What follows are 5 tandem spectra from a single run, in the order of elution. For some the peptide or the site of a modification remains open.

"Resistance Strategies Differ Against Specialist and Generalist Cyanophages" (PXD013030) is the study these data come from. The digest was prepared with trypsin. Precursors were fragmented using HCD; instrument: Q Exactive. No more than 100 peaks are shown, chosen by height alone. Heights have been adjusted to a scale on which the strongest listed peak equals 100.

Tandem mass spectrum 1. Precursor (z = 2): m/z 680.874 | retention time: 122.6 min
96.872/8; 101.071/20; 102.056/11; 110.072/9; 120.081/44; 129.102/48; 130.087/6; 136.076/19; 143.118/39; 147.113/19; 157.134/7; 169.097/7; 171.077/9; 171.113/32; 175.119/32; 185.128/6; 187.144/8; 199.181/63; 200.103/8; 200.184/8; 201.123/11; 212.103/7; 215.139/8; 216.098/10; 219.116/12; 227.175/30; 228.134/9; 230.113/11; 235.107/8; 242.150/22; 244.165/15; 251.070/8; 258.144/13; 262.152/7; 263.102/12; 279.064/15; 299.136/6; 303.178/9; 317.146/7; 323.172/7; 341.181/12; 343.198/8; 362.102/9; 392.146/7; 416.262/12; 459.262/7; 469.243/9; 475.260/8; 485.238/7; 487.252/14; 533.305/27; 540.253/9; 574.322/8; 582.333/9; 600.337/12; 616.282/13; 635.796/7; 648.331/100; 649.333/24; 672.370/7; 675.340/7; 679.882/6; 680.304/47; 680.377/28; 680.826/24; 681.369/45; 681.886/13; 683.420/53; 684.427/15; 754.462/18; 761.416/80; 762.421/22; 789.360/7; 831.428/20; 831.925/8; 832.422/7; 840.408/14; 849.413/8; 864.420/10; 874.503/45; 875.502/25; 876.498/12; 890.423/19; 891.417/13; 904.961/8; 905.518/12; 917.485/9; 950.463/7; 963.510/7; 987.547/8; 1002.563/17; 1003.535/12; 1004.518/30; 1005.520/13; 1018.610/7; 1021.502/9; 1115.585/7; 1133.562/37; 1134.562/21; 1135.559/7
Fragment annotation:
175.12 → y1 +R
262.15 → y2 +S
533.31 → y5 +GTI
648.33 → y6 +N[Deamidated]
761.42 → y7 +I
874.50 → y8 +L
1002.56 → y9 +Q
171.11 → b2 +LG
258.14 → b3 +S
487.25 → b5 +TQ
600.34 → b6 +L
459.26 → y4-NH3
341.18 → b4-H2O
469.24 → b5-H2O
143.12 → a2
299.14 → int. STQ-H2O
317.15 → int. STQ
343.20 → int. TQL
101.07 → Imm-Q
649.33 → y6 13C
762.42 → y7 13C
875.50 → y8 13C
876.50 → y8 13C2
Proposed peptides:
1. LGSTQLIN[Deamidated]GTISR, 99%

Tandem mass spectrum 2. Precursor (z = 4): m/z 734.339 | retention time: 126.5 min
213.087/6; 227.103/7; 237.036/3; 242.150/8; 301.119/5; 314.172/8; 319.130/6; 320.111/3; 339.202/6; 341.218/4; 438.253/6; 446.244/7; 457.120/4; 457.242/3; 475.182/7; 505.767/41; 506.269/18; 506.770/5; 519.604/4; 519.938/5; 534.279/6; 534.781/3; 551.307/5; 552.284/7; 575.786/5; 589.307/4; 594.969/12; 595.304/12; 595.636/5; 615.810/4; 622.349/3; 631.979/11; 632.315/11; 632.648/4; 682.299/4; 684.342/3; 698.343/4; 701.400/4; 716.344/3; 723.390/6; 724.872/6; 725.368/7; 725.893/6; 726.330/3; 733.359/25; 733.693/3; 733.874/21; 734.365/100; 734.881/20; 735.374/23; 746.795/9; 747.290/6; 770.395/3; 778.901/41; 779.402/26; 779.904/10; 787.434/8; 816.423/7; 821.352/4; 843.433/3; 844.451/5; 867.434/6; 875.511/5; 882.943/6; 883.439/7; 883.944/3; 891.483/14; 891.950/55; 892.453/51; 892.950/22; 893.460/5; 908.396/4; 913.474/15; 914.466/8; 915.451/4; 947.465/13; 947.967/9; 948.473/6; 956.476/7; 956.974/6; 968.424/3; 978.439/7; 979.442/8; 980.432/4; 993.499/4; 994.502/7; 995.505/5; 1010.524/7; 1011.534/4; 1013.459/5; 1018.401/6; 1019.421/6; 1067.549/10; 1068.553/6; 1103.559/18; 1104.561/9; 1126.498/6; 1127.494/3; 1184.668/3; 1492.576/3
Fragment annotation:
551.31 → y5
622.35 → y6 +A
723.39 → y7 +T
891.48 → y9 +PA
446.24 → y9(2+)
1103.56 → y11 +PD
552.28 → y11(2+)
778.90 → y15(2+)
519.60 → y15(3+)
1018.40 → b9
1492.58 → b13
746.80 → b13(2+)
534.28 → y5-NH3
770.40 → y15-NH3(2+)
843.43 → y16-H2O(2+)
339.20 → int. PLQ
475.18 → int. PDFD
519.94 → y15(3+) 13C
747.29 → b13(2+) 13C
779.40 → y15(2+) 13C
779.90 → y15(2+) 13C2
1104.56 → y11 13C
Proposed peptides:
1. C[Carbamidomethyl]C[Carbamidomethyl]DKPATANPDFDPLQPDPATAAAPHR with an M+1 precursor, 90%

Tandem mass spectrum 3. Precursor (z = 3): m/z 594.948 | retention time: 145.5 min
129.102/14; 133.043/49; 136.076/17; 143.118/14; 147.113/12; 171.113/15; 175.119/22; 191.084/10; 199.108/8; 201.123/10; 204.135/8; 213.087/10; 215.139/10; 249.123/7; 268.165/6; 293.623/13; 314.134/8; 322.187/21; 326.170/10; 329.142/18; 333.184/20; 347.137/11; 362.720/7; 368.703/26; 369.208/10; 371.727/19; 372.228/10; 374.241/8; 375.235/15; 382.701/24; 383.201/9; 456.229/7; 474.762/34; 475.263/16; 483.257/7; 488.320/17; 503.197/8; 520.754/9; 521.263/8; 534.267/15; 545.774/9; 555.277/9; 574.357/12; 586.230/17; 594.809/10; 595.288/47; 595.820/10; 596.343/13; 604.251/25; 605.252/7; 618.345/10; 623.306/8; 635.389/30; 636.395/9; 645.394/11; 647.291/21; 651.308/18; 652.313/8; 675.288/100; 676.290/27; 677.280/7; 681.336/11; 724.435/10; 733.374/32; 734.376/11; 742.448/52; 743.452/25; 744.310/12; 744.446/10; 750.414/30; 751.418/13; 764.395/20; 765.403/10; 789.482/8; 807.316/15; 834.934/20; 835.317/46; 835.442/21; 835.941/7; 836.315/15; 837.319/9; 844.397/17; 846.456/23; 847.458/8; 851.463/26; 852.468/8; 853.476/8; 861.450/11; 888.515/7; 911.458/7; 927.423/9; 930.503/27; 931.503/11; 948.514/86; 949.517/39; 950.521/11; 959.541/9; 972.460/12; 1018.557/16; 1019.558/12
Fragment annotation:
175.12 → y1 +R
375.24 → y3 +SI
488.32 → y4 +L
635.39 → y5 +F
750.41 → y6 +D
851.46 → y7 +T
948.51 → y8 +P
474.76 → y8(2+)
604.25 → b4
675.29 → b5 +A
835.32 → b6 +C[Carbamidomethyl]
930.50 → y8-H2O
545.77 → y9-H2O(2+)
293.62 → b4-H2O(2+)
329.14 → b5-H2O(2+)
647.29 → a5
314.13 → int. PTD
133.04 → Imm-C(cam)
475.26 → y8(2+) 13C
605.25 → b4 13C
636.40 → y5 13C
676.29 → b5 13C
751.42 → y6 13C
836.32 → b6 13C
837.32 → b6 13C2
852.47 → y7 13C
853.48 → y7 13C2
931.50 → y8-H2O 13C
949.52 → y8 13C
950.52 → y8 13C2
Proposed peptides:
1. [Carbamidomethyl]-RC[Carbamidomethyl]ETAC[Carbamidomethyl]PTDFLSIR, 70%

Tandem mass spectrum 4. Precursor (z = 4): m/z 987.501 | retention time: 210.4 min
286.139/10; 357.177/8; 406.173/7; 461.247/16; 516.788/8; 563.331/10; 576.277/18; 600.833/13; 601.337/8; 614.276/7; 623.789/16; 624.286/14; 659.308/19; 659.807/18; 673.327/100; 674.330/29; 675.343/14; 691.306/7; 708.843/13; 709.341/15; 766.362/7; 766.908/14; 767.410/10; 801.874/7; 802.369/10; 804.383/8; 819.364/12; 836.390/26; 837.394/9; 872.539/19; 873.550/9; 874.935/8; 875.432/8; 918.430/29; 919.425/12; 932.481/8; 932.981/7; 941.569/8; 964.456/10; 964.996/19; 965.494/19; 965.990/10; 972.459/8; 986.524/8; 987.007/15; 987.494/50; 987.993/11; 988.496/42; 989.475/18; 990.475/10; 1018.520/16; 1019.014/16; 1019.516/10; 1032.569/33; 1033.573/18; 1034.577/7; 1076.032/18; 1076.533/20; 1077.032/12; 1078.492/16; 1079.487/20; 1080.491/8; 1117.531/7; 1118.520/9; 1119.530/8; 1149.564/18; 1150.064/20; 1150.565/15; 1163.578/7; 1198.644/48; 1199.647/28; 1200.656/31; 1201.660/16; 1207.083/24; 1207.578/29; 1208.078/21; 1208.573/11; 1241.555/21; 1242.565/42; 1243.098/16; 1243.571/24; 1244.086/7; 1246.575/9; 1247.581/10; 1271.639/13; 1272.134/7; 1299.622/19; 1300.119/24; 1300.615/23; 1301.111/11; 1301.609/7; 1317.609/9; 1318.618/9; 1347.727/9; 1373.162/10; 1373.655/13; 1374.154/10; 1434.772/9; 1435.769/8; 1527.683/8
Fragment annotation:
675.34 → y6
804.38 → y7 +E
1198.64 → y11
1434.77 → y13 +HV
1018.52 → y19(2+)
1076.03 → y20(2+) +D
1149.56 → y21(2+) +F
1207.08 → y22(2+) +D
1299.62 → y24(2+) +NA
1373.16 → y25(2+) +F
563.33 → b5
872.54 → b8 +PLV
1032.57 → b9 +C[Carbamidomethyl]
516.79 → b9(2+)
1200.66 → b11 +PA
600.83 → b11(2+)
1347.73 → b12 +F
766.91 → b14(2+) +NA
1247.58 → b23-NH3(2+)
601.34 → b11(2+) 13C
767.41 → b14(2+) 13C
873.55 → b8 13C
1019.01 → y19(2+) 13C
1019.52 → y19(2+) 13C2
1033.57 → b9 13C
1034.58 → b9 13C2
1076.53 → y20(2+) 13C
1077.03 → y20(2+) 13C2
1150.06 → y21(2+) 13C
1150.57 → y21(2+) 13C2
1199.65 → y11 13C
1201.66 → b11 13C
1207.58 → y22(2+) 13C
1208.08 → y22(2+) 13C2
1208.57 → y22(2+) 13C3
1300.12 → y24(2+) 13C
1300.62 → y24(2+) 13C2
1301.11 → y24(2+) 13C3
1373.66 → y25(2+) 13C
1374.15 → y25(2+) 13C2
1435.77 → y13 13C
Proposed peptides:
1. AIQLHPLVC[Carbamidomethyl]PAFNADFDGDQMAVHVPLAIEAQTEAR with an M+2 precursor, 90%

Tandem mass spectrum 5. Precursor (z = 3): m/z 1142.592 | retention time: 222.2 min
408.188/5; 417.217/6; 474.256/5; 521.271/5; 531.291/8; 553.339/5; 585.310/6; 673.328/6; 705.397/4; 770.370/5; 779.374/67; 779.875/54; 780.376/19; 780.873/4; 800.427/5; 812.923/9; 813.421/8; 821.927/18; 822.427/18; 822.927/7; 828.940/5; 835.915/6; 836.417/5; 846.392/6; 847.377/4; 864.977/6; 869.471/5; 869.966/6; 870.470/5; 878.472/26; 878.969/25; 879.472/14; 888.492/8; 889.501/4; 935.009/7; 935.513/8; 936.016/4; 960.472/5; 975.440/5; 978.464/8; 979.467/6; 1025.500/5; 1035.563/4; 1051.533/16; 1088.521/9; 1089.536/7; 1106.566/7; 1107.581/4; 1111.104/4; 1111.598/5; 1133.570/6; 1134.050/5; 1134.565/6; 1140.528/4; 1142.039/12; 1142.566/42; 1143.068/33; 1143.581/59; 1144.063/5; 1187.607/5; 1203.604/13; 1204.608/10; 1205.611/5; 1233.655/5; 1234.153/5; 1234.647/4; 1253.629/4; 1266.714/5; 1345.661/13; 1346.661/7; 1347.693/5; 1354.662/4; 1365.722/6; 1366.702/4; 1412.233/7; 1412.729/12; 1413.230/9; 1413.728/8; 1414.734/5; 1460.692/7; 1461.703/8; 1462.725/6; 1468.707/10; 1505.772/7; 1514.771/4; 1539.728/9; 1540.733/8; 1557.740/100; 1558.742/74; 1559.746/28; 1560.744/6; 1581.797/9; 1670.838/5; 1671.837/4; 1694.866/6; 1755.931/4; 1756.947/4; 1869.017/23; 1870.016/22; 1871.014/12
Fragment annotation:
531.29 → y5
846.39 → y8 +AED
975.44 → y9 +E
1088.52 → y10 +L
1187.61 → y11 +V
1345.66 → y13 +GT
673.33 → y13(2+)
1460.69 → y14 +N[Deamidated]
1557.74 → y15 +P
779.37 → y15(2+)
1670.84 → y16 +L
835.92 → y16(2+)
1233.66 → y23(2+)
1347.69 → y25(2+) +DI
1412.23 → y26(2+) +E
417.22 → b4
847.38 → b8
960.47 → b9 +I
1203.60 → b11 +SR
1514.77 → b14 +PLT
821.93 → b15(2+) +Q
1755.93 → b16 +L
878.47 → b16(2+)
1869.02 → b17 +L
935.01 → b17(2+)
1539.73 → y15-H2O
770.37 → y15-H2O(2+)
585.31 → b6-H2O
812.92 → b15-H2O(2+)
869.47 → b16-H2O(2+)
869.97 → b16-NH3(2+)
1581.80 → b30-H2O(2+)
779.88 → y15(2+) 13C
780.38 → y15(2+) 13C2
780.87 → y15(2+) 13C3
813.42 → b15-H2O(2+) 13C
822.43 → b15(2+) 13C
822.93 → b15(2+) 13C2
836.42 → y16(2+) 13C
870.47 → b16-NH3(2+) 13C
878.97 → b16(2+) 13C
879.47 → b16(2+) 13C2
935.51 → b17(2+) 13C
936.02 → b17(2+) 13C2
1204.61 → b11 13C
1205.61 → b11 13C2
1234.15 → y23(2+) 13C
1234.65 → y23(2+) 13C2
1346.66 → y13 13C
1412.73 → y26(2+) 13C
1413.23 → y26(2+) 13C2
1413.73 → y26(2+) 13C3
1461.70 → y14 13C
1540.73 → y15-H2O 13C
1558.74 → y15 13C
1559.75 → y15 13C2
1560.74 → y15 13C3
1671.84 → y16 13C
1756.95 → b16 13C
1870.02 → b17 13C
1871.01 → b17 13C2
Proposed peptides:
1. VGLM[Oxidation]SVEDISRPLTQLLPN[Deamidated]GTVLEAEDTSPAR, 99%